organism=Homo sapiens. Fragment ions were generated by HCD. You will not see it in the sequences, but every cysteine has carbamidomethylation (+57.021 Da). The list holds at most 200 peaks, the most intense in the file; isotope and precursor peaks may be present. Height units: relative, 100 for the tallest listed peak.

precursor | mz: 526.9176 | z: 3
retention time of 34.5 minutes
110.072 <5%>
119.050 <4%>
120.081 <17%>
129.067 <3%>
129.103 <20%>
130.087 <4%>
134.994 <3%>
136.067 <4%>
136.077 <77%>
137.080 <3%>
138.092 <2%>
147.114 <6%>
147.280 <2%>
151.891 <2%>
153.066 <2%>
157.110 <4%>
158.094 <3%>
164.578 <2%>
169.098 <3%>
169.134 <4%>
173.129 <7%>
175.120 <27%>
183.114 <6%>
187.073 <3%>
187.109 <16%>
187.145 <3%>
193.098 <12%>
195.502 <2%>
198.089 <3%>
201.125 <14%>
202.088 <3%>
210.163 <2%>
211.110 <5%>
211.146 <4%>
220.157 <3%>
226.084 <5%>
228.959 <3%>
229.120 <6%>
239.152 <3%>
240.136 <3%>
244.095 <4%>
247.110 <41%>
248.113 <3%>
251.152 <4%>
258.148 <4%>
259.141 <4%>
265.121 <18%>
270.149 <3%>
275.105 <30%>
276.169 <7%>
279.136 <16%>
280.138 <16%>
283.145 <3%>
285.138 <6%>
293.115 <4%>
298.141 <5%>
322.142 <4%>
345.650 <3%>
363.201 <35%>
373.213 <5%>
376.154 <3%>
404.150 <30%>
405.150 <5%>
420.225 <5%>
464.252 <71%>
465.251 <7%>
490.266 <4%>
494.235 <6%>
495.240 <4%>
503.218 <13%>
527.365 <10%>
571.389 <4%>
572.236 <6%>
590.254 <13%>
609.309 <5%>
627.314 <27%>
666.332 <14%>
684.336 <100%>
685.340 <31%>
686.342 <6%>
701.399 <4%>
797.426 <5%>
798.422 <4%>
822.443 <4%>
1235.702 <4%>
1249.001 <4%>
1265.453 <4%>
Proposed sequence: Q(+0.98)YEVSSSLGYTSTR
Confidence: 0.99
Other candidates: none
Modifications: deamidation on Q1
Elemental formula: C67H103N17O27
Monoisotopic mass: 1577.7209 Da
Mass error: +6.4 ppm
Bonds covered: 8 of 13
Organism: Homo sapiens
Neutral mass: 1577.731 Da
Residues whose order the peaks leave open: Q1-Y2, E3-S7
Peaks accounted for: 175.120 = y(1), 276.169 = y(2), 363.201 = y(3), 464.252 = y(4), 627.314 = y(5), 684.336 = y(6), 797.426 = y(7), 293.115 = b(2), 157.110 = y(1)-H2O, 158.094 = y(1)-NH3, 259.141 = y(2)-NH3, 609.309 = y(5)-H2O, 666.332 = y(6)-H2O, 275.105 = b(2)-H2O, 404.150 = b(3)-H2O, 503.218 = b(4)-H2O, 590.254 = b(5)-H2O, 265.121 = a(2), 169.098 = int(VS-H2O), 173.129 = int(SL-CO), 183.114 = int(SL-H2O), 187.109 = int(VS), 201.125 = int(SL), 211.110 = int(EV-H2O), 229.120 = int(EV), 240.136 = int(SLG-H2O), 258.148 = int(SLG), 322.142 = int(GYT), 136.077 = immonium Y, 137.080 = immonium Y isotope, 405.150 = b(3)-H2O isotope, 465.251 = y(4) isotope, 685.340 = y(6) isotope, 686.342 = y(6) 2nd isotope